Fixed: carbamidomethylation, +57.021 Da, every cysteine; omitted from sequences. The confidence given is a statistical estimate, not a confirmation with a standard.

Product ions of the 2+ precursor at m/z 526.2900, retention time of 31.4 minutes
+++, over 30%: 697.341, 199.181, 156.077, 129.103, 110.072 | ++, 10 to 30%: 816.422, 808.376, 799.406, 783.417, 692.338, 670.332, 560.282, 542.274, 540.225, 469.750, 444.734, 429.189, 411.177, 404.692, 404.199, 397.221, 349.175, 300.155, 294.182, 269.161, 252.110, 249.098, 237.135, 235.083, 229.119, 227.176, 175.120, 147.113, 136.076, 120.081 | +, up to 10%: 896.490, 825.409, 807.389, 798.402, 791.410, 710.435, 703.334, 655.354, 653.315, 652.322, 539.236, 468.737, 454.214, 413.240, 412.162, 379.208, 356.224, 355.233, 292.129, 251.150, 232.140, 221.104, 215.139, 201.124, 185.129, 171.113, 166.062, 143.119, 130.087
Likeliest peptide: LLQHYQLH
Reliability: 99%
Mods: none | Molecular formula: C49H74N14O12 | Calculated mass: 1050.5611 Da | Precursor error: +4.2 ppm | Intensity explained: 54% | Species: Homo sapiens | Measured neutral mass: 1050.565 Da
Labelled peaks:
y1 +H: 156.077
y2 +L: 269.161
y3 +Q: 397.221
y4 +Y: 560.282
y5 +H: 697.341
y5++: 349.175
y6 +Q: 825.409
y7++ +L: 469.750
b2 +LL: 227.176
b3 +Q: 355.233
b5 +HY: 655.354
b6 +Q: 783.417
b7 +L: 896.490
y2-H2O: 251.150
y3-H2O: 379.208
y4-H2O: 542.274
y6-NH3: 808.376
y6-NH3++: 404.692
a2: 199.181
YQ internal: 292.129
QHY internal: 429.189
imm H: 110.072
imm Y: 136.076

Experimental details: Sample organism: Homo sapiens. For these spectra the fragmentation method was HCD.